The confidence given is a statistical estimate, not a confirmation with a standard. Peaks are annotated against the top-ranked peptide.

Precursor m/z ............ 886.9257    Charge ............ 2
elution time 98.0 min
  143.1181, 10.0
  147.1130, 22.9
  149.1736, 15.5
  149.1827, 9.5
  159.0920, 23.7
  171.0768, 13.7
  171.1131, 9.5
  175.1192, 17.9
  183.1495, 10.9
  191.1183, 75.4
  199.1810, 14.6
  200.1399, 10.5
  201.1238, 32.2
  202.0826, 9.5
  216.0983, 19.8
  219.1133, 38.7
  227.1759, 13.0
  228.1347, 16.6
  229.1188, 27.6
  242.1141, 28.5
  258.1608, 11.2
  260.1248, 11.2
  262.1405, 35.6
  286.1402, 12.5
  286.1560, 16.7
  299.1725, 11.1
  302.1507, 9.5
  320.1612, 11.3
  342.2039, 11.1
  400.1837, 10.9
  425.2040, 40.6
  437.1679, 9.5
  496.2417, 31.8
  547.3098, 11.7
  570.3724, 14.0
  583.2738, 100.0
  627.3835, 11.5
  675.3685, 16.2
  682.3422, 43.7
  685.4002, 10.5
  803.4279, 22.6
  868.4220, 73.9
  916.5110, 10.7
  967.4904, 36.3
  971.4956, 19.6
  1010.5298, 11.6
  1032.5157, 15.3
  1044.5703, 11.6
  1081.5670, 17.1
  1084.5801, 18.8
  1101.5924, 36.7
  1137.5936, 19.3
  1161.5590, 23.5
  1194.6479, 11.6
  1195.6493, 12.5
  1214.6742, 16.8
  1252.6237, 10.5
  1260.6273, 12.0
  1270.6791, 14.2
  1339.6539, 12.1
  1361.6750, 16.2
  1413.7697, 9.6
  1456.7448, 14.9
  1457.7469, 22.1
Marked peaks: 147.1130 y(1), 262.1405 y(2), 425.2040 y(3), 496.2417 y(4), 583.2738 y(5), 682.3422 y(6), 868.4220 y(7), 967.4904 y(8), 1137.5936 y(10), 1252.6237 y(11), 1339.6539 y(12), 219.1133 b(2), 320.1612 b(3), 302.1507 b(3)-H2O, 191.1183 a(2), 143.1181 internal GL-CO, 171.1131 internal GL, 202.0826 internal NS, 216.0983 internal TN, 258.1608 internal VW-CO, 286.1402 internal DGL, 286.1560 internal VW, 437.1679 internal SAYD, 159.0920 immonium W
Possible sequences:
#1 AFTNSDGLVWVSAYDK, 99%
Modified residues: none | Elemental formula: C81H117N19O26 | Theoretical neutral mass: 1771.8417 Da | Precursor error: -2.7 ppm | Intensity explained: 52% | Bond coverage: 13 of 15 | Source protein: DUF4015 domain-containing protein (HMPREF0397_1175, D5RD90) | Location: 252-267 | Measured neutral mass: 1771.837 Da | Order not shown by the fragments: A1-F2, G7-L8

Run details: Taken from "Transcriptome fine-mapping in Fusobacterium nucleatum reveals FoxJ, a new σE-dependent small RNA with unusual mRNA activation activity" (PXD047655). The sample is from Fusobacterium nucleatum subsp. nucleatum ATCC 23726. Sample details: strain: ATCC 23726; material: cells; genome: NZ_CP028109.1. Proteolysis: trypsin. Spectra from Orbitrap Fusion, fragmentation method HCD.